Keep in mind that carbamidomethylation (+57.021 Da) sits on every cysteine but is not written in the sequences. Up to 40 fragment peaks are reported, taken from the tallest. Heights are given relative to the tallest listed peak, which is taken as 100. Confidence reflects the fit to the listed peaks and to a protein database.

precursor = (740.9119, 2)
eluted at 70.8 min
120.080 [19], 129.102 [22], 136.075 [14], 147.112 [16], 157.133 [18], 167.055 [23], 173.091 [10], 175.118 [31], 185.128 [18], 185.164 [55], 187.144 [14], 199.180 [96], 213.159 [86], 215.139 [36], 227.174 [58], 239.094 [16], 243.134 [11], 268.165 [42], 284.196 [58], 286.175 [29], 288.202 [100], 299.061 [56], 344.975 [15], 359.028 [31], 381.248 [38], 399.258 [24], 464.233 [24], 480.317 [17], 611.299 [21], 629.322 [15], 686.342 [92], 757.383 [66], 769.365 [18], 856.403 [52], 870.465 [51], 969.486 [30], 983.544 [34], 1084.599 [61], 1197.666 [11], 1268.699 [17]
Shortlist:
1. LLATLLSSAFSTEK | probable, 90%
Formula: C67H113N15O22; Monoisotopic mass: 1479.8185 Da; Mass error: -6.2 ppm; Explained intensity: 34%; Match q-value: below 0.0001; Protein: TraB family protein (HMPREF9195_00765, A0AA87TFG4); Position in protein: 143-156; Stretches of unproven order: A3-T4, S8-A9, S11-E13
Marked peaks:
120.08  immonium F
129.10  y1-H2O
147.11  y1
199.18  a2
227.17  b2
268.17  int(LAT-H2O)
286.18  int(LAT)
381.25  b4-H2O
399.26  b4
464.23  y4
611.30  y5
769.37  y7
856.40  y8
969.49  y9

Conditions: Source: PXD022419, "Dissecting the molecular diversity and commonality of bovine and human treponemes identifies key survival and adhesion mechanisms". The proteins were cleaved with trypsin. The mass spectrometer was Q Exactive.